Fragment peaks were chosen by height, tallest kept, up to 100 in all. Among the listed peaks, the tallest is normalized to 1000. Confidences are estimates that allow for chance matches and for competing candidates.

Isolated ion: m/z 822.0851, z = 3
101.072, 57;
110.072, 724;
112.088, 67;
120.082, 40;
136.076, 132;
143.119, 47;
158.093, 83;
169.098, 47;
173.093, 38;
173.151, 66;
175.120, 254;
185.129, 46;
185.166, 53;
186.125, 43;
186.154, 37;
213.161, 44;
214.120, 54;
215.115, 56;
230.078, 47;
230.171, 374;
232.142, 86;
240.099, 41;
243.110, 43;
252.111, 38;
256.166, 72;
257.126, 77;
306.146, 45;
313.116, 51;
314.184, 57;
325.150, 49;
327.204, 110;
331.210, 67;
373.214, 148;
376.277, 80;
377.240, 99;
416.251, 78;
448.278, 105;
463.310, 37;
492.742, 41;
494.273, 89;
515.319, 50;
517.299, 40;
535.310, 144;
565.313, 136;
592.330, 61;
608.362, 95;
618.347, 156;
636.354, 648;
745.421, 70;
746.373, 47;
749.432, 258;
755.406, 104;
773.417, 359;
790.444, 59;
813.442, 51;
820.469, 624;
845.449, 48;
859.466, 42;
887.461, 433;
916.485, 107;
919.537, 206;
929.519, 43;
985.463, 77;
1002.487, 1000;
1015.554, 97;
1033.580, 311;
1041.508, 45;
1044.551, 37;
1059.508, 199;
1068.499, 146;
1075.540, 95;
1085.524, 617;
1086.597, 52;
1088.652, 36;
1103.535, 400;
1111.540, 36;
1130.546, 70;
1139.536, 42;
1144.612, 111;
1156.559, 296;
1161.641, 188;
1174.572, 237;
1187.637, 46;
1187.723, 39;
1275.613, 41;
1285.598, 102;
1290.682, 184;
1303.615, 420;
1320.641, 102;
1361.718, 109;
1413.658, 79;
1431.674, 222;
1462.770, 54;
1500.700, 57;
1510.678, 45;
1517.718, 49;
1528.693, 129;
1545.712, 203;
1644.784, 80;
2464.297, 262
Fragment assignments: imm Q (101.07), imm H (110.07), imm R-NH3 (112.09), imm F (120.08), imm Y (136.08), y1-NH3 (158.09), internal-TA (173.09), y1 (175.12), internal-AL (185.13), internal-NV-CO (186.13), internal-NV (214.12), y2-NH3 (215.12), internal-ND (230.08), intact tag (230.17), y2 (232.14), internal-QN (243.11), internal-HN (252.11), internal-ALA (256.17), internal-AAY (306.15), y3-NH3 (314.18), internal-ALAA (327.20), y3 (331.21), b1 (377.24), b2 (448.28), b7-H2O^2 (492.74), y4 (494.27), y10^2 (517.30), b3 (535.31), y5 (565.31), a4 (608.36), b4-H2O (618.35), b4 (636.35), a5 (745.42), y7 (749.43), b5-H2O (755.41), b5 (773.42), y8 (820.47), a6 (859.47), b6 (887.46), y9 (919.54), b7-NH3 (985.46), b7 (1002.49), y10 (1033.58), a8 (1075.54), b8-H2O (1085.52), b8 (1103.54), y11-NH3 (1144.61), b9-H2O (1156.56), y11 (1161.64), b9 (1174.57), a10 (1275.61), b10-H2O (1285.60), y12 (1290.68), b10 (1303.62), y13 (1361.72), b11-H2O (1413.66), b11 (1431.67), y14 (1462.77), a12 (1517.72), b12-NH3 (1528.69), b12 (1545.71), b13 (1644.78)
Leading candidate: [+229.1629]-FASTHNDTAEQNVALAAYVGR - 0.98
Precursor mass error: -0.4 ppm
Backbone bonds with an ion: 19 of 20
Order taken from the database: L15-A16

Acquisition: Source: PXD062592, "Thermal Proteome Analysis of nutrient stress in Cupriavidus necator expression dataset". Species: Cupriavidus necator H16. The study examines how Cupriavidus necator H16 responds to nitrogen limitation, which induces PHA bioplastic production. Cells were grown 48 h in minimal gluconate medium with full or limited ammonium. They were compared by expression proteomics and by TMT-labelled thermal proteome profiling of intact cells across a heat gradient. Experimental condition: strain: H16; material: cells. Enzyme: trypsin. Instrument | Q Exactive. Where isotope peaks gave a fragment's charge, it was converted to its singly charged m/z.